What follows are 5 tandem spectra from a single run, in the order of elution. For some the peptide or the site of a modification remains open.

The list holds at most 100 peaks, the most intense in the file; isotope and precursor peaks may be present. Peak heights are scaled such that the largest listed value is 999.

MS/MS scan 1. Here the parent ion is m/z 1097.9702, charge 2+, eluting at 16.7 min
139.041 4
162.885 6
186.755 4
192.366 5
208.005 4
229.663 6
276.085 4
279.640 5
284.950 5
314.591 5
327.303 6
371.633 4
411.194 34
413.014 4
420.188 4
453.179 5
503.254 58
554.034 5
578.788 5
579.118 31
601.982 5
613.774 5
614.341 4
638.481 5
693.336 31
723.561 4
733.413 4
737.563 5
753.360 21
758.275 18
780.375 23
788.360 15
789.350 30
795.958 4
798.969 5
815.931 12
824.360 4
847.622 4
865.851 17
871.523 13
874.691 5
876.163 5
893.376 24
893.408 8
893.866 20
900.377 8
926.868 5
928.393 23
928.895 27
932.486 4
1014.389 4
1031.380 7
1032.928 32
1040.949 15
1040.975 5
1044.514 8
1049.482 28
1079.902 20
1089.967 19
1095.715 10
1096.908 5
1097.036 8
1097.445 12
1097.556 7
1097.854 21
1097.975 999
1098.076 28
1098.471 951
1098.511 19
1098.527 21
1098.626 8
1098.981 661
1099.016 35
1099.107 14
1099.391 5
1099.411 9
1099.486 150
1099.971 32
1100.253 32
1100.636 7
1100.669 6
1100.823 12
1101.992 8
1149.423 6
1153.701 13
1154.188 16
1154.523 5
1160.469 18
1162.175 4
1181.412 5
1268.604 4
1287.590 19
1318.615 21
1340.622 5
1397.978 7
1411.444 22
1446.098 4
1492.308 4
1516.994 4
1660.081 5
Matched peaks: precursor++ = 1097.975; precursor++ 13C = 1098.471; y5 = 503.254; b6 = 411.194; b10 = 693.336; y21++ 13C = 928.895; b11 = 780.375; y21++ = 928.393; y12 = 1160.469; y24++ = 1040.949
Match: GGPGAAPGGASPASSSSAASS[+79.9663]PSSGR
Estimated probability: 65%
Also possible: GGPGAAPGGASPASSSSAAS[+79.9663]SPSSGR 15%; something else 20%
Too few site-determining ions to place the modification firmly.

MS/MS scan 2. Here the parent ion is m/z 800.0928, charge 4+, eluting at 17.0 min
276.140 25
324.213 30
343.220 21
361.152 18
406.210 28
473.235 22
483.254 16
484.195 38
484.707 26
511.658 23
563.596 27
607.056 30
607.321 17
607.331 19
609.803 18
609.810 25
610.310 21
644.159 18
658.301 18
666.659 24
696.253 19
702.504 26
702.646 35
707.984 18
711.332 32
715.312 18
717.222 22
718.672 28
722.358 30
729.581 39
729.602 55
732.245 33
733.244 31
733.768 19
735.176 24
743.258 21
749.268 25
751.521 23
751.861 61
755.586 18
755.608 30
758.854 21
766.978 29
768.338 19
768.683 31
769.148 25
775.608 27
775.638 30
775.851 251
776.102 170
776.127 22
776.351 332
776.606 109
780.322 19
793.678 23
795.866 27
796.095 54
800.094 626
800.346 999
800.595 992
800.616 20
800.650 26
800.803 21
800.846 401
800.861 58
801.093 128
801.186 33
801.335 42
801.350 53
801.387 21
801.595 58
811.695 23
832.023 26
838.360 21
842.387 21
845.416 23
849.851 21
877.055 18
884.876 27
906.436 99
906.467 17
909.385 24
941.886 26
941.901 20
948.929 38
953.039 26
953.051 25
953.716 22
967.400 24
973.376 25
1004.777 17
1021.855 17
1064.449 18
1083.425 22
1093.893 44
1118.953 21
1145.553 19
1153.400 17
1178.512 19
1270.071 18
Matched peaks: precursor++++ 13C = 800.346; precursor++++ 13C2 = 800.595; precursor++++ = 800.094; y8 = 906.436; y18++ = 948.929; y6 = 722.358; precursor-H3PO4++++ = 775.608; y17++ = 884.876; y11++ = 609.810; b28+++ = 953.051; b5 = 473.235; y11++ 13C = 610.310; y15-H3PO4++ = 758.854; b17++ = 849.851; b14++ = 715.312; y5 = 607.321
Match: DAASKPS[+79.9663]GEGSFSKPGDGGS[+79.9663]PSKPSDHEPPK
Estimated probability: 40%
Also possible: DAASKPSGEGS[+79.9663]FSKPGDGGS[+79.9663]PSKPSDHEPPK 25%; DAASKPSGEGSFS[+79.9663]KPGDGGS[+79.9663]PSKPSDHEPPK 15%; DAAS[+79.9663]KPSGEGSFSKPGDGGS[+79.9663]PSKPSDHEPPK 5%; something else 15%
Too few site-determining ions to place the modification firmly.

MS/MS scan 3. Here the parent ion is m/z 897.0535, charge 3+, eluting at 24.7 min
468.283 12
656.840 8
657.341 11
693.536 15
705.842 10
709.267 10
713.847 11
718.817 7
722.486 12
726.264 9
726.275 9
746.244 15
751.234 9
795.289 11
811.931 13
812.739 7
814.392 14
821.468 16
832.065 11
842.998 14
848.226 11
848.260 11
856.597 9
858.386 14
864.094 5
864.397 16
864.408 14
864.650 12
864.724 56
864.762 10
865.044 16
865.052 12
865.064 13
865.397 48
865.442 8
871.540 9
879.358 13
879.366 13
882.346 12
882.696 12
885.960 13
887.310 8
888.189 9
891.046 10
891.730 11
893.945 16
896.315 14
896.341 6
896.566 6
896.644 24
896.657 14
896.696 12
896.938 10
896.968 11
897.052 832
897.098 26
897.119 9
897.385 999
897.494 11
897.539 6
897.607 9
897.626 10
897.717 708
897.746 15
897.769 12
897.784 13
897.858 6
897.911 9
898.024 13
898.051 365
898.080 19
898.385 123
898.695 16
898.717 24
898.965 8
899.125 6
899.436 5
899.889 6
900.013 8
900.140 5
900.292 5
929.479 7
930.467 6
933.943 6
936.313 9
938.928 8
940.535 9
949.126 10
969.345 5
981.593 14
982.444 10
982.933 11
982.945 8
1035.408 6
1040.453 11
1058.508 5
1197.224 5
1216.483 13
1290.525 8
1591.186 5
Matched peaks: precursor+++ 13C = 897.385; precursor+++ = 897.052; precursor-H3PO4+++ = 864.397; y8-H2O = 814.392; y21++ = 1216.483; y13++ = 713.847; b6-H2O = 795.289; precursor-H2O+++ = 891.046; y18++ = 982.444; b5 = 726.264; y17++ = 938.928; y18++ 13C = 982.945; y9 = 929.479; b12-H3PO4++ = 718.817; b8-H3PO4 = 969.345; y10 = 1058.508
Match: TRS[+79.9663]WDSSS[+79.9663]PVDRPEPEAASPTTR
Estimated probability: 35%
Also possible: T[+79.9663]RSWDSSS[+79.9663]PVDRPEPEAASPTTR 25%; TRS[+79.9663]WDS[+79.9663]SSPVDRPEPEAASPTTR 10%; TRS[+79.9663]WDSS[+79.9663]SPVDRPEPEAASPTTR 5%; something else 25%
Too few site-determining ions to place the modification firmly.

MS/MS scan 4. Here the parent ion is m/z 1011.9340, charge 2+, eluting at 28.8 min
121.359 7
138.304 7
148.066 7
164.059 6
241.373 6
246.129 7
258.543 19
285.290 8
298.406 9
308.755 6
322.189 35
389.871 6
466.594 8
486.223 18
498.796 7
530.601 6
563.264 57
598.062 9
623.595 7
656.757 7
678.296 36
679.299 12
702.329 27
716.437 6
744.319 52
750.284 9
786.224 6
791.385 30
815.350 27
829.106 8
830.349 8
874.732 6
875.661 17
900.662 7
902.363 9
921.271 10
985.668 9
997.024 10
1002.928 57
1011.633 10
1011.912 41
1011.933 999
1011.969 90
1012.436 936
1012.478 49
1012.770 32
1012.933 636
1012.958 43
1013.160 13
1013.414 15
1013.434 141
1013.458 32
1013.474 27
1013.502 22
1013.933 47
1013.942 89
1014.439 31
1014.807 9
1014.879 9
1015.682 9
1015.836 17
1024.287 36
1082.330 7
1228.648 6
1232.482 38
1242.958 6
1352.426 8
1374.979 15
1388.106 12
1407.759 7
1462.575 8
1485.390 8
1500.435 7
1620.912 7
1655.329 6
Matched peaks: precursor++ = 1011.933; precursor++ 13C = 1012.436; precursor++ 13C2 = 1012.933; precursor-H2O++ = 1002.928; y5 = 563.264; b5 = 744.319; b9 = 1232.482; y6 = 678.296; y7 = 791.385; b6 = 815.350; internal QELD = 486.223; y6 13C = 679.299
Match: KIY[+79.9663]C[+57.0215]VAC[+57.0215]QELDSDVDK
Estimated probability: 90%
Formula: C81H132N21O33PS2
Monoisotopic mass: 2021.8475 Da
Error: +2.9 ppm
Backbone bonds with an ion: 5 of 15

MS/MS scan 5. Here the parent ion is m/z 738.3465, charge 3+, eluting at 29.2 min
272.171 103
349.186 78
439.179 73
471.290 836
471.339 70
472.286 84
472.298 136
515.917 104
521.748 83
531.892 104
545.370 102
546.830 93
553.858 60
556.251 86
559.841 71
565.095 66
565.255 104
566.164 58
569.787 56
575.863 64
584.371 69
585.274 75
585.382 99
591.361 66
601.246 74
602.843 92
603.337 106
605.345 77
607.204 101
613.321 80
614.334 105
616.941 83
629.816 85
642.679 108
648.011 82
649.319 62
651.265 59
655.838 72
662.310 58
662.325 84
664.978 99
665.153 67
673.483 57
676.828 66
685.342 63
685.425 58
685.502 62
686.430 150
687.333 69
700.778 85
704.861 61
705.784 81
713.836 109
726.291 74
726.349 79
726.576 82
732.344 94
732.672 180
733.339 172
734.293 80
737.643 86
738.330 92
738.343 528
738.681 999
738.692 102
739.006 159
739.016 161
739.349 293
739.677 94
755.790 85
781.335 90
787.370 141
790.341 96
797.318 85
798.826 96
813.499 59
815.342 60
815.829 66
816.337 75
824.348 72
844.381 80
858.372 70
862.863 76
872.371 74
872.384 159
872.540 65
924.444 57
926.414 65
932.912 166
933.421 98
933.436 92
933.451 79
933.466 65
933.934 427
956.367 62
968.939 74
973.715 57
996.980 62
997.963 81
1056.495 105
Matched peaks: precursor+++ 13C = 738.681; y4 = 471.290; precursor+++ = 738.343; precursor+++ 13C3 = 739.349; precursor-NH3+++ = 732.672; y16++ = 932.912; precursor+++ 13C2 = 739.016; b7 = 787.370; y4 13C = 472.298; y12++ = 713.836; y8 = 1056.495; y16++ 13C = 933.421; precursor-H2O+++ = 732.344; b12++ = 700.778; b13-H2O++ = 755.790; b8 = 844.381; b3 = 349.186; b15-H2O++ = 862.863; internal PPDE = 439.179; y5 = 584.371; y17++ = 996.980; b14++ = 815.342; y7 = 813.499; y6 = 685.425
Match: GYKPPDEGPSEY[+79.9663]QTIPLNK
Estimated probability: 90%
Also possible: GYKPPDEGPS[+79.9663]EYQTIPLNK 5%
Too few site-determining ions to place the modification firmly.
Formula: C96H146N23O35P
Monoisotopic mass: 2212.0089 Da
Error: +3.9 ppm
Backbone bonds with an ion: 9 of 18

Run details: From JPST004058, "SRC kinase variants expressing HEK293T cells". Taxon: Homo sapiens. Sample conditions: strain: HEK293T; material: cell lysate; extract: TiO2 phosphopeptide enrichment. Enzymatic digestion was performed using trypsin.